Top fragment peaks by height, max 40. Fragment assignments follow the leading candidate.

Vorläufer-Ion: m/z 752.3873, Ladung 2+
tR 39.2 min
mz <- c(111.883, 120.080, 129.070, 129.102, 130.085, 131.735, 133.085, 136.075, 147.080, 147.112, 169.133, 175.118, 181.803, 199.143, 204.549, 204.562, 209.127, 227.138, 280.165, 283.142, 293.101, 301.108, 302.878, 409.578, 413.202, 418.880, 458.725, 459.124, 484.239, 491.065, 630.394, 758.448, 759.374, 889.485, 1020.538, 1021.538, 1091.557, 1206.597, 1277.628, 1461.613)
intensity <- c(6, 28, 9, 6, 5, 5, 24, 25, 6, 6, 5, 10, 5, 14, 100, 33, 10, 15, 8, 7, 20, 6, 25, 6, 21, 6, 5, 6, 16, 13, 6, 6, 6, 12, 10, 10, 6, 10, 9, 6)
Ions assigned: 175.118 y1; 630.394 y6; 758.448 y7; 889.485 y8; 1020.538 y9; 1091.557 y10; 1206.597 y11; 1277.628 y12; 227.138 b2; 413.202 b4; 484.239 b5; 209.127 b2-H2O; 280.165 b3-H2O; 199.143 a2; 1021.538 y9 isotope
Peptide matches: {"[Delta:H(2)C(2)]-ISADAMMQALLGTR": "probable"}
Mods: an acetaldehyde adduct on the N-terminus
Precursor error: +1.0 ppm
Share of listed intensity explained: 30%
Bond coverage: 8 of 13
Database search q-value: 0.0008
Residues whose order the peaks leave open: I1-S2, A9-T13

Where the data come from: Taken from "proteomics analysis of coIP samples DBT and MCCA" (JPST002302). The sample is from Mus musculus. Conditions of this sample: genotype: wild type; treatment: anti-DBT antibody pull-down. Digestion enzyme: trypsin. Spectra from Q Exactive, fragmentation method HCD.